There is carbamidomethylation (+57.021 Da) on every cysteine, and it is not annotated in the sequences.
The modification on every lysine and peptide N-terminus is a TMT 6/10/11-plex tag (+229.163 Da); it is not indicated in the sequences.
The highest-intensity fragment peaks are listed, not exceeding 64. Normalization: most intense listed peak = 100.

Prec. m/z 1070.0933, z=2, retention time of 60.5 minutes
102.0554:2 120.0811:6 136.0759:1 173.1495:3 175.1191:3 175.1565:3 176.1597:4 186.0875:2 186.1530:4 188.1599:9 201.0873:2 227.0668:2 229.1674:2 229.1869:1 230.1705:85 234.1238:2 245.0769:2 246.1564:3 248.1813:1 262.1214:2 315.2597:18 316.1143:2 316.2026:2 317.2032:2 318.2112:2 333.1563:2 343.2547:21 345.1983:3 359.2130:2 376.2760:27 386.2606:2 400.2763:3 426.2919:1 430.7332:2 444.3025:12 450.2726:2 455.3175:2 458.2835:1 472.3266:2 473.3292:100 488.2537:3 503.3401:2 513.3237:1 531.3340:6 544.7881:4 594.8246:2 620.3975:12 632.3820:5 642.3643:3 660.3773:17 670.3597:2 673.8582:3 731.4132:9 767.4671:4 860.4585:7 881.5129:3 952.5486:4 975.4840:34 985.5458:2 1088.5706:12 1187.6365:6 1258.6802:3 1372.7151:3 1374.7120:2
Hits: {"ITSEAEDLVANFFPK": 0.99}
Mods: only the fixed ones
Elemental formula: C93[13C]8H157N19[15N]2O29
Monoisotopic mass: 2138.1665 Da
Precursor error: +2.6 ppm
Cleavages seen: 14 of 14
From protein: Proteasome activator complex subunit 3 (Psme3, P61290)
Position in protein: 22-36
Neutral mass: 2138.172 Da
Order not fixed by the main ion series: none
Assignments: y1 (376.2760), y2 (473.3292), y3 (620.3975), y4 (767.4671), y5 (881.5129), y6 (952.5486), b1 (343.2547), b2 (444.3025), b3 (531.3340), b4 (660.3773), b5 (731.4132), b6 (860.4585), b7 (975.4840), b8 (1088.5706), b9 (1187.6365), b10 (1258.6802), b11 (1372.7151), y2-18 (455.3175), b2-18 (426.2919), b3-18 (513.3237), b4-18 (642.3643), a1 (315.2597), a3 (503.3401), a4 (632.3820), AN internal (186.0875), EA internal (201.0873), ED-18 internal (227.0668), NF-28 internal (234.1238), ED internal (245.0769), NF internal (262.1214), AED internal (316.1143), ANF internal (333.1563), imm. E (102.0554), imm. F (120.0811), intact tag (230.1705)

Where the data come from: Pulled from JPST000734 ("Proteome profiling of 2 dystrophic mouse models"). Taxonomy: Mus musculus. Experimental condition: strain: C57BL/6 background; material: tibialis anterior muscle; health: mixed: healthy and Duchenne muscular dystrophy models; time: 16 weeks of age; multiplexed genotypes: wild type, mdx, mdx52 (3 mice each); fraction: IEF fraction 29. Protease used: trypsin. Mass spectrometer: Q Exactive. Fragmentation method: HCD.